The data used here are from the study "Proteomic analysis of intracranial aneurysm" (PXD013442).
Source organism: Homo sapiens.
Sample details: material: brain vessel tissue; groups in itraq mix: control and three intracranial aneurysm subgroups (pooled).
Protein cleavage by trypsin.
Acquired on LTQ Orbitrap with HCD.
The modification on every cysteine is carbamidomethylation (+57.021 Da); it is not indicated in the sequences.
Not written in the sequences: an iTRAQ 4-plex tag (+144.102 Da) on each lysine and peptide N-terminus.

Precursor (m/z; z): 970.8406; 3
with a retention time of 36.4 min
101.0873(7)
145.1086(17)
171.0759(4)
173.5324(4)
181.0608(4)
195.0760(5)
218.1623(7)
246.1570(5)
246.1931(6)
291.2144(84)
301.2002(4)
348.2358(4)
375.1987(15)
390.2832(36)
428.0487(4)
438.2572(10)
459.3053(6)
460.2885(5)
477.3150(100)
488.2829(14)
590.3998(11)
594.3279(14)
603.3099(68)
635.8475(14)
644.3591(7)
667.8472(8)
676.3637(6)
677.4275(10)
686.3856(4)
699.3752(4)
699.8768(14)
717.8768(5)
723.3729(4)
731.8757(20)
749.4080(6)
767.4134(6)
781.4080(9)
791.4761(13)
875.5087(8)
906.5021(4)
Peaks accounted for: 291.2144 [y1 +K], 390.2832 [y2 +V], 477.3150 [y3 +S], 590.3998 [y4 +I], 677.4275 [y5 +S], 791.4761 [y6 +N], 906.5021 [y7 +D], 246.1570 [b1 +T], 375.1987 [b2 +E], 488.2829 [b3 +I], 603.3099 [b4 +D], 875.5087 [b5 +K], 438.2572 [b5++], 594.3279 [b8++ +PSQ], 667.8472 [b9++ +M[Oxidation]], 731.8757 [b10++ +Q], 781.4080 [b11++ +V], 459.3053 [y3-H2O], 218.1623 [a1], 460.2885 [a3], 145.1086 [intact tag]
Best hit: TEIDKPSQM[Oxidation]QVTDVQDNSISVK
ID confidence: high, 99%
Could also be: none
PTMs: oxidation on M9
Elemental formula: C114[13C]9H208N31[15N]3O44S
Mass error: -0.6 ppm
Share of listed intensity explained: 80%
Bonds covered: 16 of 21
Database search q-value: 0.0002
From protein: Fibronectin (FN1, P02751)
Precursor neutral mass: 2909.500 Da
Residues the ladder does not order: P6-Q8, T12-Q15